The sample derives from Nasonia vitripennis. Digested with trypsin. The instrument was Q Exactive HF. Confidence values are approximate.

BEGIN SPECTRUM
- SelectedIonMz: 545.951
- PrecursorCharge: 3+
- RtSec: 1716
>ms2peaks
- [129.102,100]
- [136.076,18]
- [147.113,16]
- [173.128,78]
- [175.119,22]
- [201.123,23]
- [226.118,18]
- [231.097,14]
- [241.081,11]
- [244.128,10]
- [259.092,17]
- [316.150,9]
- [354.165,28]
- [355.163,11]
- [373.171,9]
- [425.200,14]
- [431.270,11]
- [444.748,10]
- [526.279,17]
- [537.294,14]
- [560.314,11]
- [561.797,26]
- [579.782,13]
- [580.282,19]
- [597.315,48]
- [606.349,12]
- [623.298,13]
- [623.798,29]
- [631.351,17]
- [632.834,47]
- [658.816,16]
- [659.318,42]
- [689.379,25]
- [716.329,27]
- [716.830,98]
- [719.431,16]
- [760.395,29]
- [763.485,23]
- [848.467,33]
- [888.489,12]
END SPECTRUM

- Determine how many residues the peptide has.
  Its length is 15 residues.

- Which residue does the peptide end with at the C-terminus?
  Lysine (K).

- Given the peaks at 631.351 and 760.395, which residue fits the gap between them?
  The step is 129.044; glutamate (E) has residue mass 129.043 and matches it.

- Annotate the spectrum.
  147.113 = y1 +K, 431.270 = y4 +AGR, 560.314 = y5 +E, 631.351 = y6 +A, 760.395 = y7 +E, 888.489 = y8 +K, 444.748 = y8 2+, 526.279 = y9 2+ +Y, 561.797 = y10 2+ +A, 597.315 = y11 2+ +A, 632.834 = y12 2+ +A, 689.379 = y13 2+ +L, 259.092 = b2 +EE, 129.102 = y1-H2O, 241.081 = b2-H2O, 354.165 = b3-H2O, 425.200 = b4-H2O, 231.097 = a2, 136.076 = immonium Y

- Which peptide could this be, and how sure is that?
  EELAAAYKEAEAGRK
Probability: 99%

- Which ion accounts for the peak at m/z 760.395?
  m/z 760.395 represents y7, namely the last 7 residues (EAEAGRK), charge 1+.

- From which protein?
  Paramyosin (100114679, A0A7M7H8N9), residues 466 to 480.

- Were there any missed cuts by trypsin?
  Yes: after K8 and R14 (2 in all).

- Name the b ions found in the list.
  b2.